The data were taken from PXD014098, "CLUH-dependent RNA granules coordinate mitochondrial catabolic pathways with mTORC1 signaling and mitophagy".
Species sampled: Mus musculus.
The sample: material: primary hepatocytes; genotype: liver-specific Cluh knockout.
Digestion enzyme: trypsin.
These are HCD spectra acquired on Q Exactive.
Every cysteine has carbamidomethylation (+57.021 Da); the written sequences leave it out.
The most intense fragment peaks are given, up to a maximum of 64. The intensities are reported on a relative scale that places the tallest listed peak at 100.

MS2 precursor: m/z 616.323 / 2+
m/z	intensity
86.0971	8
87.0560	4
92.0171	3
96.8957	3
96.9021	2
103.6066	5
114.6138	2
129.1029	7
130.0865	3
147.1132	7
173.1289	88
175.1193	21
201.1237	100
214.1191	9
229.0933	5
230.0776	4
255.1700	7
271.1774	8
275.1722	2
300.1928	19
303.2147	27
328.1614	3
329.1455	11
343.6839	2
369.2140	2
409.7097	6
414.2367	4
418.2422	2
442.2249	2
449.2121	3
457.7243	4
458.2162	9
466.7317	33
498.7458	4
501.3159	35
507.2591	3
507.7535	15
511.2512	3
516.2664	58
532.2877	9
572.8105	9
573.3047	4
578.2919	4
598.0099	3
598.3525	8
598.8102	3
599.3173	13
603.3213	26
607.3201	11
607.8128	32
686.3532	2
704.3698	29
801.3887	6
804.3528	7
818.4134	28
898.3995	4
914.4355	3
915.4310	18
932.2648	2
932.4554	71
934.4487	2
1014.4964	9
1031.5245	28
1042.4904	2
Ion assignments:
b2 201.1237
a2 173.1289
y8++ 516.2664
p-NH3++ 607.8128
y8 1031.5245
y2 303.2147
y8-NH3++ 507.7535
p-H2O++ 607.3201
y8-NH3 1014.4964
y1-H2O 129.1029
y1 147.1132
imm. N 87.0560
y8-H2O++ 507.2591
y1-NH3 130.0865
b6 686.3532
What it could be:
1) VTEARENERK | very likely
Mods: none | Molecular formula: C49H86N18O19 | Theoretical neutral mass: 1230.6317 Da | Order not shown by the fragments: V1-T2, E3-E6, N7-E8